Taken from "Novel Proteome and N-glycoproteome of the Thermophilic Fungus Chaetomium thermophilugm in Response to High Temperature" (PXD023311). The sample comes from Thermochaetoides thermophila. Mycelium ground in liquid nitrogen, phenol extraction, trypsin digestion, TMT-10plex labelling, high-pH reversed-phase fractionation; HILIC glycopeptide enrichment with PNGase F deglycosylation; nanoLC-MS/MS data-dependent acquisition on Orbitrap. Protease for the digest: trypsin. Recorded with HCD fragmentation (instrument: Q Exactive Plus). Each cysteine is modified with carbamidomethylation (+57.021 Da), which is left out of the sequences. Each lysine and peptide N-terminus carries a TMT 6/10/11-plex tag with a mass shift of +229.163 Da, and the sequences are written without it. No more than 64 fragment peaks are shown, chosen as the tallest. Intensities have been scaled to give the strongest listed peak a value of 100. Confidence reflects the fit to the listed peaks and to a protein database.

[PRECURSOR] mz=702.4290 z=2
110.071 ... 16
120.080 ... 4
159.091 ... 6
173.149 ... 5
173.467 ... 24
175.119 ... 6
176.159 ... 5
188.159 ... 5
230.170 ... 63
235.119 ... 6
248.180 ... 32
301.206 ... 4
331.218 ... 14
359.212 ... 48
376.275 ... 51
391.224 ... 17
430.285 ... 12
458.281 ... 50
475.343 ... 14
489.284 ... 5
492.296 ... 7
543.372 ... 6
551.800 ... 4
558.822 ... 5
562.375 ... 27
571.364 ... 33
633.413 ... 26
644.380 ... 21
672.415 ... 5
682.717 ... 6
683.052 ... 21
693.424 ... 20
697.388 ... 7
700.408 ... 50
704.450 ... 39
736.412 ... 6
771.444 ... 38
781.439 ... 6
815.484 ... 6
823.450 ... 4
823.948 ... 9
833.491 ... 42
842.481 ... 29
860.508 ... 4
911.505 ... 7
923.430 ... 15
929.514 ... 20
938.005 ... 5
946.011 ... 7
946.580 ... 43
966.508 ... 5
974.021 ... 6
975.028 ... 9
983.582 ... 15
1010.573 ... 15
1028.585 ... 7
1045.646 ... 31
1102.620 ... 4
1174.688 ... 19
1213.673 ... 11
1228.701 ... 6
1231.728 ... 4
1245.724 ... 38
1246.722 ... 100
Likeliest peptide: EVIEAASVK, confident
Mods: only the fixed ones | Explained intensity: 59% | Backbone bonds with an ion: 8 of 8 | Taxon: Chaetomium thermophilum | Precursor neutral mass: 1402.843 Da | Stretches of unproven order: none
What each peak is:
376.275,y(1)
475.343,y(2)
562.375,y(3)
633.413,y(4)
704.450,y(5)
833.491,y(6)
946.580,y(7)
1045.646,y(8)
359.212,b(1)
458.281,b(2)
571.364,b(3)
700.408,b(4)
771.444,b(5)
842.481,b(6)
929.514,b(7)
1028.585,b(8)
815.484,y(6)-H2O
911.505,b(7)-H2O
1010.573,b(8)-H2O
331.218,a(1)
430.285,a(2)
543.372,a(3)
672.415,a(4)
693.424,precursor-H2O++
230.170,intact tag